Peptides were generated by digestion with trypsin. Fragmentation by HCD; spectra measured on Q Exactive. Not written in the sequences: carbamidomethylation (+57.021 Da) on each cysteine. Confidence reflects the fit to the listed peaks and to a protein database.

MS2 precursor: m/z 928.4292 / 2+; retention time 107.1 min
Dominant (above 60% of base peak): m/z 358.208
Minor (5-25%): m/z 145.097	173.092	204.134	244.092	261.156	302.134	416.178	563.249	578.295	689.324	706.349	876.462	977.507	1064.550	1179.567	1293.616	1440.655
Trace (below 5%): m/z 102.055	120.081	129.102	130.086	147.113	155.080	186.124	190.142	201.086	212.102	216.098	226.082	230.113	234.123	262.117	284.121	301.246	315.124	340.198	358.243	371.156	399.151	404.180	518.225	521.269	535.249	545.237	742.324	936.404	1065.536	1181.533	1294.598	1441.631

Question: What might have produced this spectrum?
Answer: TAENFNN[Deamidated]STGLQGYPGGK - 95%

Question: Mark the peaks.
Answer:
102.055,E immonium
120.081,F immonium
129.102,y1-H2O
130.086,y1-NH3
145.097,a2
147.113,y1
155.080,b2-H2O
173.092,b2
186.124,y2-H2O
201.086,internal AE
204.134,y2
212.102,internal PGG
216.098,internal EN-CO
226.082,internal EN-H2O
234.123,internal NF-CO
244.092,internal EN
261.156,y3
262.117,internal NF
284.121,b3-H2O
302.134,b3
340.198,y4-H2O
358.208,y4
399.151,b4-NH3
416.178,b4
521.269,y5
535.249,a5
545.237,b5-H2O
563.249,b5
578.295,y6
689.324,y7-NH3
706.349,y7
876.462,y9
977.507,y10
1064.550,y11
1179.567,y12
1293.616,y13
1440.655,y14

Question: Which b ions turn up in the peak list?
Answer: b2, b3, b4 and b5.

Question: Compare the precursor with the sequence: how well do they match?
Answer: Calc. m/z 928.4265, error +2.9 ppm.